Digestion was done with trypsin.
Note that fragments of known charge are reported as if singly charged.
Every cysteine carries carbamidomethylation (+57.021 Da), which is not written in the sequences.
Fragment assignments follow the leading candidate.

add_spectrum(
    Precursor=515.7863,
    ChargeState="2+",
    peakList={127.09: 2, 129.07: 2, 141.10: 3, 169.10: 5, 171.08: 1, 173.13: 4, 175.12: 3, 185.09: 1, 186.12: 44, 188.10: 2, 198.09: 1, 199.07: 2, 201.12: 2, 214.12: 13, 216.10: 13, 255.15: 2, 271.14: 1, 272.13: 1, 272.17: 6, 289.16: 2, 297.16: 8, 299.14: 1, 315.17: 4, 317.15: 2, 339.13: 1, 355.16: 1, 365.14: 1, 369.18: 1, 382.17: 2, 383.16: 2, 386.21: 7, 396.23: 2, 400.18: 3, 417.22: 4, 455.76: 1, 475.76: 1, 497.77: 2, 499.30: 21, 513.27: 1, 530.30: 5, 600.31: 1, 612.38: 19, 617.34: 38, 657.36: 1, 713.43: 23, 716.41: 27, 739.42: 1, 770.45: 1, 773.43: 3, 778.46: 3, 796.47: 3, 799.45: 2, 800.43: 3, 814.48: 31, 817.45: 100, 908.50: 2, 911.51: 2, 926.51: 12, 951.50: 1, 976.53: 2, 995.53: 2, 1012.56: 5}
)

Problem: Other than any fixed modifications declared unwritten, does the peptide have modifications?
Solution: Nope.

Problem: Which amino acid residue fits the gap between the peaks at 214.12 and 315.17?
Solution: Gap: 101.05 | Match: threonine (T) | Residue mass: 101.05

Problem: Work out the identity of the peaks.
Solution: [(173.13, "int. VT-CO"), (175.12, "y1"), (186.12, "a2"), (201.12, "int. VT"), (214.12, "b2"), (272.13, "y2-NH3"), (289.16, "y2"), (297.16, "b3-H2O"), (315.17, "b3"), (396.23, "b4-H2O"), (417.22, "y3"), (530.30, "y4"), (600.31, "y5-NH3"), (617.34, "y5"), (716.41, "y6"), (799.45, "y7-H2O"), (800.43, "y7-NH3"), (817.45, "y7")]

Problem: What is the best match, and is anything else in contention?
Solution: NVTVSLQNR
Confidence: 0.99
Not ruled out: none

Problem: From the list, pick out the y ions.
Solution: y1, y2, y3, y4, y5, y6 and y7.